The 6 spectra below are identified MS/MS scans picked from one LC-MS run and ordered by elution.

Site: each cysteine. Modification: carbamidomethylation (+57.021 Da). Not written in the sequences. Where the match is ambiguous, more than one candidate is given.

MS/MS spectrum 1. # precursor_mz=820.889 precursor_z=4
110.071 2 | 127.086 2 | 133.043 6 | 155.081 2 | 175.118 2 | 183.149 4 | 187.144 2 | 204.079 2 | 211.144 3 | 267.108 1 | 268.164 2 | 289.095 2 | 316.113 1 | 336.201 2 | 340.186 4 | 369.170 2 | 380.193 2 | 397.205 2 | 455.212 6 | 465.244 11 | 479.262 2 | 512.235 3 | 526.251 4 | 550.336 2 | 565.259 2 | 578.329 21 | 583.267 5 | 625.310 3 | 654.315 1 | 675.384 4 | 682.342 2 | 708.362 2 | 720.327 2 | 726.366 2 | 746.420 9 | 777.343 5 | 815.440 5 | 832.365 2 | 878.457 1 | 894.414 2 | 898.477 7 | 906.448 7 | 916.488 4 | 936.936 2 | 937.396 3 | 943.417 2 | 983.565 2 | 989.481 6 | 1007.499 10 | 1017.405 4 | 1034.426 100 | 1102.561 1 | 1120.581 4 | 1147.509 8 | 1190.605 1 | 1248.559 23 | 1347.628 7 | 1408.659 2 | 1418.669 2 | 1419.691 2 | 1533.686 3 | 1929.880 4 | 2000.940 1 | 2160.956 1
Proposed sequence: VVHELPACTLCAGPLEDAVTIPCGHTFCR (confident)
Monoisotopic mass: 3279.5297 Da | Cleavages seen: 21 of 28 | Observed mass: 3279.527 Da
Annotation:
110.071 2 [imm H] | 127.086 2 [internal GP-CO] | 133.043 6 [imm C(cam)] | 155.081 2 [internal GP] | 175.118 2 [y(1)] | 183.149 4 [internal LP-CO] | 187.144 2 [unassigned] | 204.079 2 [unassigned] | 211.144 3 [internal LP] | 267.108 1 [internal HE] | 268.164 2 [internal GPL] | 289.095 2 [internal CAG] | 316.113 1 [internal EDA] | 336.201 2 [b(3)] | 340.186 4 [internal ELP] | 369.170 2 [unassigned] | 380.193 2 [internal HEL] | 397.205 2 [internal GPLE] | 455.212 6 [internal PLED] | 465.244 11 [b(4)] | 479.262 2 [internal VHEL] | 512.235 3 [unassigned] | 526.251 4 [internal PLEDA] | 550.336 2 [a(5)] | 565.259 2 [y(4)-H2O] | 578.329 21 [b(5)] | 583.267 5 [y(4)] | 625.310 3 [unassigned] | 654.315 1 [unassigned] | 675.384 4 [b(6)] | 682.342 2 [unassigned] | 708.362 2 [unassigned] | 720.327 2 [y(5)] | 726.366 2 [unassigned] | 746.420 9 [b(7)] | 777.343 5 [y(6)] | 815.440 5 [unassigned] | 832.365 2 [unassigned] | 878.457 1 [a(8)] | 894.414 2 [unassigned] | 898.477 7 [unassigned] | 906.448 7 [b(8)] | 916.488 4 [unassigned] | 936.936 2 [y(16)^2+] | 937.396 3 [unassigned] | 943.417 2 [unassigned] | 983.565 2 [unassigned] | 989.481 6 [b(9)-H2O] | 1007.499 10 [b(9)] | 1017.405 4 [y(8)-NH3] | 1034.426 100 [y(8)] | 1102.561 1 [b(10)-H2O] | 1120.581 4 [b(10)] | 1147.509 8 [y(9)] | 1190.605 1 [unassigned] | 1248.559 23 [y(10)] | 1347.628 7 [y(11)] | 1408.659 2 [b(13)] | 1418.669 2 [y(12)] | 1419.691 2 [unassigned] | 1533.686 3 [y(13)] | 1929.880 4 [y(17)] | 2000.940 1 [y(18)] | 2160.956 1 [y(19)]

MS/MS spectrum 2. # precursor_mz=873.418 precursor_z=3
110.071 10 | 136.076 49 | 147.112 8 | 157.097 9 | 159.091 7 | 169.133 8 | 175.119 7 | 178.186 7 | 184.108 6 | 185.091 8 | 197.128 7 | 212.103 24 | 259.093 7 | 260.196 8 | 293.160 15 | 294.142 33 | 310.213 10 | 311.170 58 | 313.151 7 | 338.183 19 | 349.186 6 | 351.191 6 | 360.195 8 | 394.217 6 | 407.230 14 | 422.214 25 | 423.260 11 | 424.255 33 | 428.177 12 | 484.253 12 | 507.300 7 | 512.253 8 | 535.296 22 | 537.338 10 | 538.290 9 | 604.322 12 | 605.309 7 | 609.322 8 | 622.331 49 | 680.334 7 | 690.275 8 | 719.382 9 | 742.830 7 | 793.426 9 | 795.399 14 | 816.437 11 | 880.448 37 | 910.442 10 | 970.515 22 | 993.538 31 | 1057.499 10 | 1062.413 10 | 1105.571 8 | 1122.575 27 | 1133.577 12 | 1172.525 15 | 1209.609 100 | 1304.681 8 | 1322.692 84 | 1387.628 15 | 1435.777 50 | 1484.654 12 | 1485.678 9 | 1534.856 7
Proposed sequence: NGLHISPPPGYPSQDFDWADYLK via the M+1 peak (fairly confident)
Monoisotopic mass: 2616.2285 Da | Cleavages seen: 17 of 22 | Observed mass: 2617.232 Da (M+1 peak)
Annotation:
110.071 10 [imm H] | 136.076 49 [imm Y] | 147.112 8 [y(1)] | 157.097 9 [unassigned] | 159.091 7 [imm W] | 169.133 8 [unassigned] | 175.119 7 [unassigned] | 178.186 7 [unassigned] | 184.108 6 [unassigned] | 185.091 8 [unassigned] | 197.128 7 [unassigned] | 212.103 24 [unassigned] | 259.093 7 [unassigned] | 260.196 8 [y(2)] | 293.160 15 [unassigned] | 294.142 33 [unassigned] | 310.213 10 [unassigned] | 311.170 58 [unassigned] | 313.151 7 [internal PSQ] | 338.183 19 [internal HIS] | 349.186 6 [internal PPPG] | 351.191 6 [b(7)-H2O^2+] | 360.195 8 [b(7)^2+] | 394.217 6 [a(4)] | 407.230 14 [unassigned] | 422.214 25 [b(4)] | 423.260 11 [y(3)] | 424.255 33 [unassigned] | 428.177 12 [internal PSQD] | 484.253 12 [unassigned] | 507.300 7 [a(5)] | 512.253 8 [internal PPPGY] | 535.296 22 [b(5)] | 537.338 10 [unassigned] | 538.290 9 [y(4)] | 604.322 12 [b(6)-H2O] | 605.309 7 [b(6)-NH3] | 609.322 8 [y(5)] | 622.331 49 [b(6)] | 680.334 7 [unassigned] | 690.275 8 [internal PSQDFD] | 719.382 9 [b(7)] | 742.830 7 [y(12)^2+] | 793.426 9 [unassigned] | 795.399 14 [y(6)] | 816.437 11 [b(8)] | 880.448 37 [unassigned] | 910.442 10 [y(7)] | 970.515 22 [b(10)] | 993.538 31 [unassigned] | 1057.499 10 [y(8)] | 1062.413 10 [unassigned] | 1105.571 8 [a(11)] | 1122.575 27 [unassigned] | 1133.577 12 [b(11)] | 1172.525 15 [y(9)] | 1209.609 100 [unassigned] | 1304.681 8 [unassigned] | 1322.692 84 [unassigned] | 1387.628 15 [y(11)] | 1435.777 50 [unassigned] | 1484.654 12 [y(12)] | 1485.678 9 [unassigned] | 1534.856 7 [unassigned]

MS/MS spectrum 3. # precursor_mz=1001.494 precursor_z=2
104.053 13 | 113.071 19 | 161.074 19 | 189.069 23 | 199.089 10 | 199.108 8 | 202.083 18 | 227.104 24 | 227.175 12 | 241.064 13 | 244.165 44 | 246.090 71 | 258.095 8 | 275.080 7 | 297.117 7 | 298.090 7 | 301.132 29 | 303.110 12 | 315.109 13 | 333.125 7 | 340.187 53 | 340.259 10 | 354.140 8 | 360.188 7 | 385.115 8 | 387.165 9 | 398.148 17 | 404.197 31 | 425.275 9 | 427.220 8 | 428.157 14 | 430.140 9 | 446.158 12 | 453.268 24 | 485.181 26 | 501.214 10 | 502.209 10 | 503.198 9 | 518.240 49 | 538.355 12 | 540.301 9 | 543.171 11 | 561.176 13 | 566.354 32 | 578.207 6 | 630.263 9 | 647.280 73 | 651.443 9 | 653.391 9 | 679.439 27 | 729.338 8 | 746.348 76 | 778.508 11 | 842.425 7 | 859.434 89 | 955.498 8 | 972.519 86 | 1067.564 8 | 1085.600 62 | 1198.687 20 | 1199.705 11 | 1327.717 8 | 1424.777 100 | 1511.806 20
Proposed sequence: GMGMNSPELLLLVENCPK (confident)
Monoisotopic mass: 2000.9733 Da | Cleavages seen: 14 of 17 | Observed mass: 2000.973 Da
Annotation:
104.053 13 [imm M] | 113.071 19 [unassigned] | 161.074 19 [a(2)] | 189.069 23 [b(2)] | 199.089 10 [unassigned] | 199.108 8 [internal PE-CO] | 202.083 18 [internal NS] | 227.104 24 [internal PE] | 227.175 12 [internal LL] | 241.064 13 [unassigned] | 244.165 44 [y(2)] | 246.090 71 [b(3)] | 258.095 8 [unassigned] | 275.080 7 [internal NC] | 297.117 7 [unassigned] | 298.090 7 [unassigned] | 301.132 29 [unassigned] | 303.110 12 [internal GMN] | 315.109 13 [internal MNS-H2O] | 333.125 7 [internal MNS] | 340.187 53 [internal PEL] | 340.259 10 [internal LLL] | 354.140 8 [unassigned] | 360.188 7 [unassigned] | 385.115 8 [unassigned] | 387.165 9 [y(3)-NH3] | 398.148 17 [unassigned] | 404.197 31 [y(3)] | 425.275 9 [unassigned] | 427.220 8 [internal SPEL] | 428.157 14 [unassigned] | 430.140 9 [unassigned] | 446.158 12 [unassigned] | 453.268 24 [internal PELL] | 485.181 26 [unassigned] | 501.214 10 [y(4)-NH3] | 502.209 10 [unassigned] | 503.198 9 [unassigned] | 518.240 49 [y(4)] | 538.355 12 [unassigned] | 540.301 9 [unassigned] | 543.171 11 [unassigned] | 561.176 13 [b(6)-NH3] | 566.354 32 [internal PELLL] | 578.207 6 [b(6)] | 630.263 9 [unassigned] | 647.280 73 [y(5)] | 651.443 9 [unassigned] | 653.391 9 [unassigned] | 679.439 27 [internal PELLLL] | 729.338 8 [unassigned] | 746.348 76 [y(6)] | 778.508 11 [unassigned] | 842.425 7 [unassigned] | 859.434 89 [y(7)] | 955.498 8 [y(8)-NH3] | 972.519 86 [y(8)] | 1067.564 8 [unassigned] | 1085.600 62 [y(9)] | 1198.687 20 [y(10)] | 1199.705 11 [unassigned] | 1327.717 8 [y(11)] | 1424.777 100 [y(12)] | 1511.806 20 [y(13)]

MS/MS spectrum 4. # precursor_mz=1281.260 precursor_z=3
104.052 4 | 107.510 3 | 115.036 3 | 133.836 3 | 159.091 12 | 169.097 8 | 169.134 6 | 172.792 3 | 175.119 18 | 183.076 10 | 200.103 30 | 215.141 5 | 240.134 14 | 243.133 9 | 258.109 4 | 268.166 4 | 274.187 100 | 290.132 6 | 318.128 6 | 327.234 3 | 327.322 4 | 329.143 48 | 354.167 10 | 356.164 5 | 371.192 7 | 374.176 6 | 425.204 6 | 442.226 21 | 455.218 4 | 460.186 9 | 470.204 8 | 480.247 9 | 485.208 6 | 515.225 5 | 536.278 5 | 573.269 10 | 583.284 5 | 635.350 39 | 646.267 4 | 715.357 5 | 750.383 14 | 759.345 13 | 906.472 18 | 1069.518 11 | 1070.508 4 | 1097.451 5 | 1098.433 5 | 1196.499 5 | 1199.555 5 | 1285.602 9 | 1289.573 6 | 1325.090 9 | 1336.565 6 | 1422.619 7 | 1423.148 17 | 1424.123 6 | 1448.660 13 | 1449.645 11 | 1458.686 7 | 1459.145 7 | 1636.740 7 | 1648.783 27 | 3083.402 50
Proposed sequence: AQELMWPAAPVACSCSPTHVTVYSEYGVDVFDVR (fairly confident)
Monoisotopic mass: 3840.7586 Da | Cleavages seen: 15 of 33 | Observed mass: 3840.758 Da
Annotation:
104.052 4 [imm M] | 107.510 3 [unassigned] | 115.036 3 [unassigned] | 133.836 3 [unassigned] | 159.091 12 [imm W] | 169.097 8 [internal PA] | 169.134 6 [unassigned] | 172.792 3 [unassigned] | 175.119 18 [y(1)] | 183.076 10 [b(2)-NH3] | 200.103 30 [b(2)] | 215.141 5 [unassigned] | 240.134 14 [internal PAA] | 243.133 9 [internal EL] | 258.109 4 [internal QE] | 268.166 4 [internal APV] | 274.187 100 [y(2)] | 290.132 6 [internal MW-CO] | 318.128 6 [internal MW] | 327.234 3 [unassigned] | 327.322 4 [unassigned] | 329.143 48 [b(3)] | 354.167 10 [unassigned] | 356.164 5 [internal ELM-H2O] | 371.192 7 [internal QEL] | 374.176 6 [internal ELM] | 425.204 6 [b(4)-NH3] | 442.226 21 [b(4)] | 455.218 4 [unassigned] | 460.186 9 [unassigned] | 470.204 8 [unassigned] | 480.247 9 [unassigned] | 485.208 6 [unassigned] | 515.225 5 [internal PVACS] | 536.278 5 [y(4)] | 573.269 10 [b(5)] | 583.284 5 [unassigned] | 635.350 39 [y(5)] | 646.267 4 [unassigned] | 715.357 5 [unassigned] | 750.383 14 [y(6)] | 759.345 13 [b(6)] | 906.472 18 [y(8)] | 1069.518 11 [y(9)] | 1070.508 4 [unassigned] | 1097.451 5 [unassigned] | 1098.433 5 [unassigned] | 1196.499 5 [unassigned] | 1199.555 5 [unassigned] | 1285.602 9 [y(11)] | 1289.573 6 [unassigned] | 1325.090 9 [unassigned] | 1336.565 6 [unassigned] | 1422.619 7 [unassigned] | 1423.148 17 [unassigned] | 1424.123 6 [unassigned] | 1448.660 13 [y(12)] | 1449.645 11 [y(26)-NH3^2+] | 1458.686 7 [unassigned] | 1459.145 7 [unassigned] | 1636.740 7 [unassigned] | 1648.783 27 [y(14)] | 3083.402 50 [y(28)]

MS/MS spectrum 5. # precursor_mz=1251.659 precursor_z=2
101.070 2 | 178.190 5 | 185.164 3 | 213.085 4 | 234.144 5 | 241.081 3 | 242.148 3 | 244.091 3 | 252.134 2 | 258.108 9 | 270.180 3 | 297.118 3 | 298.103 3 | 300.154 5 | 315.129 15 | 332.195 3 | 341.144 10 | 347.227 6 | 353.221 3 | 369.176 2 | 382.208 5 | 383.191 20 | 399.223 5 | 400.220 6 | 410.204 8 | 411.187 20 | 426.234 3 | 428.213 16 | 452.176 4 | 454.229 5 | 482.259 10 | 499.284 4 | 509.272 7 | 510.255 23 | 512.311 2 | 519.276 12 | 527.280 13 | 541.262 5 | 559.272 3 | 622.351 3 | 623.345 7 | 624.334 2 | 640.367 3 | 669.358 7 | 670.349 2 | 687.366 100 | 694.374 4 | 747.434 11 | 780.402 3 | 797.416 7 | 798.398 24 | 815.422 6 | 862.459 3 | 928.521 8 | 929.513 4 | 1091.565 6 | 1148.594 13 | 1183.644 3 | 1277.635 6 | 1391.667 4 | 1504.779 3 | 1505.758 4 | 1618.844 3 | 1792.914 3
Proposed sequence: QEGLVIASSLLNEGYLQPAGDLSK (confident)
Monoisotopic mass: 2501.3013 Da | Cleavages seen: 14 of 23 | Observed mass: 2501.303 Da
Annotation:
101.070 2 [a(1)] | 178.190 5 [unassigned] | 185.164 3 [unassigned] | 213.085 4 [unassigned] | 234.144 5 [y(2)] | 241.081 3 [b(2)-NH3] | 242.148 3 [internal LQ] | 244.091 3 [internal NE] | 252.134 2 [unassigned] | 258.108 9 [b(2)] | 270.180 3 [internal GLV] | 297.118 3 [b(3)-H2O] | 298.103 3 [b(3)-NH3] | 300.154 5 [internal EGL] | 315.129 15 [b(3)] | 332.195 3 [unassigned] | 341.144 10 [internal PAGD] | 347.227 6 [y(3)] | 353.221 3 [unassigned] | 369.176 2 [unassigned] | 382.208 5 [unassigned] | 383.191 20 [unassigned] | 399.223 5 [internal EGLV] | 400.220 6 [a(4)] | 410.204 8 [b(4)-H2O] | 411.187 20 [b(4)-NH3] | 426.234 3 [unassigned] | 428.213 16 [b(4)] | 452.176 4 [unassigned] | 454.229 5 [internal PAGDL] | 482.259 10 [unassigned] | 499.284 4 [a(5)] | 509.272 7 [b(5)-H2O] | 510.255 23 [b(5)-NH3] | 512.311 2 [unassigned] | 519.276 12 [y(5)] | 527.280 13 [b(5)] | 541.262 5 [internal PAGDLS] | 559.272 3 [unassigned] | 622.351 3 [b(6)-H2O] | 623.345 7 [b(6)-NH3] | 624.334 2 [unassigned] | 640.367 3 [b(6)] | 669.358 7 [y(7)-H2O] | 670.349 2 [unassigned] | 687.366 100 [y(7)] | 694.374 4 [b(7)-NH3] | 747.434 11 [unassigned] | 780.402 3 [unassigned] | 797.416 7 [y(8)-H2O] | 798.398 24 [y(8)-NH3] | 815.422 6 [y(8)] | 862.459 3 [unassigned] | 928.521 8 [unassigned] | 929.513 4 [unassigned] | 1091.565 6 [y(10)] | 1148.594 13 [y(11)] | 1183.644 3 [unassigned] | 1277.635 6 [y(12)] | 1391.667 4 [y(13)] | 1504.779 3 [unassigned] | 1505.758 4 [unassigned] | 1618.844 3 [unassigned] | 1792.914 3 [unassigned]

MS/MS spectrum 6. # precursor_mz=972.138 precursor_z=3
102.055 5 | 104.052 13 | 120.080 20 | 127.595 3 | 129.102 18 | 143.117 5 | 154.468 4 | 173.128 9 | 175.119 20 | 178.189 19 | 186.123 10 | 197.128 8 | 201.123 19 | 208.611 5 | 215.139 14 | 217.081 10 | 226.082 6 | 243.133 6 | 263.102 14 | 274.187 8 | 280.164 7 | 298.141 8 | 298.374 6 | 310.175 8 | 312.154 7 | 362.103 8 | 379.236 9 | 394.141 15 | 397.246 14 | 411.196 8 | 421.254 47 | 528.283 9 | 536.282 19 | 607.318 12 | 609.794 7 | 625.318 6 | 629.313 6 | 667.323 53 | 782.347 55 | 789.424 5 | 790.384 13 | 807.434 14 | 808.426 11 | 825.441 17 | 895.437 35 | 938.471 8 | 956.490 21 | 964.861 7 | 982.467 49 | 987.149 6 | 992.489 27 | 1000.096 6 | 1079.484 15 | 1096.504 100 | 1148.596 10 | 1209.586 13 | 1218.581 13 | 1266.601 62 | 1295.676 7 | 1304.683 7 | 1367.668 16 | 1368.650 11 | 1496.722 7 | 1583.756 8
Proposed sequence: ENGKPVTVMFDLSETGINSIDMDFVR (confident)
Monoisotopic mass: 2913.3888 Da | Cleavages seen: 18 of 25 | Observed mass: 2913.392 Da
Annotation:
102.055 5 [a(1)] | 104.052 13 [imm M] | 120.080 20 [imm F] | 127.595 3 [unassigned] | 129.102 18 [unassigned] | 143.117 5 [unassigned] | 154.468 4 [unassigned] | 173.128 9 [internal VT-CO] | 175.119 20 [y(1)] | 178.189 19 [unassigned] | 186.123 10 [internal GK] | 197.128 8 [internal PV] | 201.123 19 [internal VT] | 208.611 5 [unassigned] | 215.139 14 [unassigned] | 217.081 10 [internal SE] | 226.082 6 [b(2)-H2O] | 243.133 6 [unassigned] | 263.102 14 [internal FD] | 274.187 8 [y(2)] | 280.164 7 [unassigned] | 298.141 8 [unassigned] | 298.374 6 [unassigned] | 310.175 8 [unassigned] | 312.154 7 [unassigned] | 362.103 8 [internal DMD] | 379.236 9 [unassigned] | 394.141 15 [internal MFD] | 397.246 14 [internal PVTV] | 411.196 8 [b(4)-H2O] | 421.254 47 [y(3)] | 528.283 9 [internal PVTVM] | 536.282 19 [y(4)] | 607.318 12 [b(6)-H2O] | 609.794 7 [b(11)^2+] | 625.318 6 [b(6)] | 629.313 6 [unassigned] | 667.323 53 [y(5)] | 782.347 55 [y(6)] | 789.424 5 [unassigned] | 790.384 13 [unassigned] | 807.434 14 [b(8)-H2O] | 808.426 11 [b(8)-NH3] | 825.441 17 [b(8)] | 895.437 35 [y(7)] | 938.471 8 [b(9)-H2O] | 956.490 21 [b(9)] | 964.861 7 [unassigned] | 982.467 49 [y(8)] | 987.149 6 [unassigned] | 992.489 27 [unassigned] | 1000.096 6 [unassigned] | 1079.484 15 [y(9)-NH3] | 1096.504 100 [y(9)] | 1148.596 10 [unassigned] | 1209.586 13 [y(10)] | 1218.581 13 [b(11)] | 1266.601 62 [y(11)] | 1295.676 7 [unassigned] | 1304.683 7 [unassigned] | 1367.668 16 [y(12)] | 1368.650 11 [unassigned] | 1496.722 7 [y(13)] | 1583.756 8 [y(14)]

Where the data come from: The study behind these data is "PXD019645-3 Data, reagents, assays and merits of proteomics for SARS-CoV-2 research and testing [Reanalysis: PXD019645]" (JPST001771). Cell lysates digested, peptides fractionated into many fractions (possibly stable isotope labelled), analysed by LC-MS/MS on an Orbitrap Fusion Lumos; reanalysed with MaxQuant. Recorded for this sample: material: cells. The proteins had been digested by trypsin. Acquired on Orbitrap Fusion Lumos.